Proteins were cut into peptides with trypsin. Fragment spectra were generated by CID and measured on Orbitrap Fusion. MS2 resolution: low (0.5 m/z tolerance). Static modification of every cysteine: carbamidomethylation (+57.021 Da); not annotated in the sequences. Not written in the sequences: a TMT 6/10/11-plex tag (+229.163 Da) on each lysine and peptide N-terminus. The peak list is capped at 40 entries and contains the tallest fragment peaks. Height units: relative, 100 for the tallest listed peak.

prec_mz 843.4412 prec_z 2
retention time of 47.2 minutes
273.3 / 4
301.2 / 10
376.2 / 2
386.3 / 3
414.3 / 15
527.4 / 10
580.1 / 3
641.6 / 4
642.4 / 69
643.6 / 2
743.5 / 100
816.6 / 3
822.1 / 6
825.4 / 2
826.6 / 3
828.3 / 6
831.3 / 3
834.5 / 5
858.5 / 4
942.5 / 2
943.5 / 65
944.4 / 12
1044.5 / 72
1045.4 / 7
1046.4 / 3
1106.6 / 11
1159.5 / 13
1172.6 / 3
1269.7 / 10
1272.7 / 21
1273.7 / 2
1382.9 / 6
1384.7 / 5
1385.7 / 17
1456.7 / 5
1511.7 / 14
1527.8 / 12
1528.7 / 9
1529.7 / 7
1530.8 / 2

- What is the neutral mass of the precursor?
  Subtract 1.00728 from the m/z and multiply the result by 2: 1684.868 Da.

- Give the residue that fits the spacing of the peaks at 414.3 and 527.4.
  Gap of 113.1 observed, consistent with residue mass 113.1 for leucine or isoleucine (L/I).

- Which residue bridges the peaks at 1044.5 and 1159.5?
  The gap equals 115.0 and corresponds to aspartate (D), which has a residue mass of 115.0.

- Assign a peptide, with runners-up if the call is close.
  - AILDWDYYIER [firm]

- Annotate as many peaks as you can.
  743.5: y5 | 858.5: y6 +D | 1044.5: y7 +W | 1159.5: y8 +D | 1272.7: y9 +L | 1385.7: y10 +I | 301.2: b1 +A | 414.3: b2 +I | 527.4: b3 +L | 642.4: b4 +D | 943.5: b6 +WD | 1106.6: b7 +Y | 1269.7: b8 +Y | 1382.9: b9 +I | 1511.7: b10 +E | 273.3: a1 | 386.3: a2 | 834.5: precursor-18^2+ | 643.6: b4 13C | 944.4: b6 13C | 1045.4: y7 13C | 1273.7: y9 13C

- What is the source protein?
  DNA polymerase epsilon catalytic subunit A (POLE, Q07864), residues 1126 to 1136.

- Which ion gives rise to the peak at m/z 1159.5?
  The signal at m/z 1159.5 is annotated y8: the last 8 residues (DWDYYIER), charge 1+.

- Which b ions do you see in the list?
  b1, b2, b3, b4, b6, b7, b8, b9 and b10.

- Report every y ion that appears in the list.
  y5, y6, y7, y8, y9 and y10.